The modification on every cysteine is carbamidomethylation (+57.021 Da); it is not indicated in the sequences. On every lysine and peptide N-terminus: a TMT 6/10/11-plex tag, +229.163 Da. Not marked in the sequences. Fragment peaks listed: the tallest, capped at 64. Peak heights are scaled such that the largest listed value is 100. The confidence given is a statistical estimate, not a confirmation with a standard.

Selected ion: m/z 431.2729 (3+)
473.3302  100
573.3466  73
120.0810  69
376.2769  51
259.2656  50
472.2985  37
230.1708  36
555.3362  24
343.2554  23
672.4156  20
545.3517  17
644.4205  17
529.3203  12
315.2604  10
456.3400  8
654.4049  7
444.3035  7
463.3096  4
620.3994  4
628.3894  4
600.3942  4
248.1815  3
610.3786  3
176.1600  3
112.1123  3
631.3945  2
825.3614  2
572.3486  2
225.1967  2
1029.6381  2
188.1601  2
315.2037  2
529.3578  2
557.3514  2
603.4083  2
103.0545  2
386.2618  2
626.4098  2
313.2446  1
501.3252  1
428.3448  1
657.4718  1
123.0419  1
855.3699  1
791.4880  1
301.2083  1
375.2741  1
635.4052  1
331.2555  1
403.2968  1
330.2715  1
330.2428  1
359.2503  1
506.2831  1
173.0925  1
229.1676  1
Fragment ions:
m/z 376.2769: y1
m/z 473.3302: y2
m/z 620.3994: y3
m/z 343.2554: b1
m/z 472.2985: b2
m/z 573.3466: b3
m/z 672.4156: b4
m/z 359.2503: y1-NH3
m/z 555.3362: b3-H2O
m/z 654.4049: b4-H2O
m/z 315.2604: a1
m/z 444.3035: a2
m/z 545.3517: a3
m/z 644.4205: a4
m/z 120.0810: Imm-F
m/z 230.1708: intact tag
Putative peptide: LETVFPK, probability 99%
Mods: only the fixed ones
Elemental formula: C56[13C]8H104N10[15N]2O15
Monoisotopic mass: 1290.7953 Da
Mass error: +1.2 ppm
Intensity explained: 78%
Protein match: GTP cyclohydrolase 1 type 2 homolog (yqfO, P54472)
Taxon: Bacillus subtilis
Precursor neutral mass: 1290.797 Da
Residues whose order the peaks leave open: none

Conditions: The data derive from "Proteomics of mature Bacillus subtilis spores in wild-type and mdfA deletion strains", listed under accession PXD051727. This one is from Bacillus subtilis PY79. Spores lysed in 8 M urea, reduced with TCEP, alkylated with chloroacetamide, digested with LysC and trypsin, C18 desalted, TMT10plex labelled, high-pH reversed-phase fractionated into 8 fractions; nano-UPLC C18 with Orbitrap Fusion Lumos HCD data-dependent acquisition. Sample details: strain: PY79; material: mature spores; extract: high pH reversed-phase peptide fraction; fraction: 6. Digestion of the proteins employed trypsin.